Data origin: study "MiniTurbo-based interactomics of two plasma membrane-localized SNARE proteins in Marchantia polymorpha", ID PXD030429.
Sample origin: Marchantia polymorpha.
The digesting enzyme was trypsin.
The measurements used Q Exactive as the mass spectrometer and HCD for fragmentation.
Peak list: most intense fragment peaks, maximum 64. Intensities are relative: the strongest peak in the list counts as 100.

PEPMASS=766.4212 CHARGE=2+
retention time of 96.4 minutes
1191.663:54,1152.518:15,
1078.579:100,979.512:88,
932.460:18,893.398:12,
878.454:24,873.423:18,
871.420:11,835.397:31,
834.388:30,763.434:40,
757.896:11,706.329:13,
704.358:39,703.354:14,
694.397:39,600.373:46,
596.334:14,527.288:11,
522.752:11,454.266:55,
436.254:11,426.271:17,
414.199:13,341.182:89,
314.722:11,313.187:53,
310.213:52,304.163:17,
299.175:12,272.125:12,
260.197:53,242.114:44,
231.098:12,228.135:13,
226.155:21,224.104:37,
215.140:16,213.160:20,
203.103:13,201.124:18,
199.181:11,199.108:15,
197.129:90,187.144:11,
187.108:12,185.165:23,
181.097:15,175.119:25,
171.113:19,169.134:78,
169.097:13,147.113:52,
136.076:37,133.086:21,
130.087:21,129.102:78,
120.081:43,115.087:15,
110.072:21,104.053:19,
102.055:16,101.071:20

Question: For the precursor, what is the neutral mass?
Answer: 1530.828 Da; that is (m/z − 1.00728) times 2.

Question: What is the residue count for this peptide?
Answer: 14 residues long.

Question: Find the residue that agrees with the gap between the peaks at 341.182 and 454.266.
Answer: The interval measures 113.084 and matches leucine or isoleucine (L/I), residue mass 113.084.

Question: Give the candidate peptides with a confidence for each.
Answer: GSPVIVTDYPKDIK
Confidence in the match: 99%

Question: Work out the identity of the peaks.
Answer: 147.11 is y1, 260.20 is y2, 600.37 is y5, 763.43 is y6, 878.45 is y7, 979.51 is y8, 1078.58 is y9, 1191.66 is y10, 596.33 is y10++, 694.40 is y12++, 242.11 is b3, 341.18 is b4, 454.27 is b5, 129.10 is y1-H2O, 130.09 is y1-NH3, 224.10 is b3-H2O, 436.25 is b5-H2O, 313.19 is a4, 426.27 is a5, 169.13 is int. PV-CO, 185.17 is int. VI-CO, 197.13 is int. PV, 201.12 is int. VT, 213.16 is int. VI, 226.16 is int. PK, 310.21 is int. PVI, 136.08 is imm Y

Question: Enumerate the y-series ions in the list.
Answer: y1, y2, y5, y6, y7, y8, y9, y10 and y12.

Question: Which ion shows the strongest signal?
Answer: At m/z 1078.579: y9, corresponding to the last 9 residues (VTDYPKDIK), charge 1+.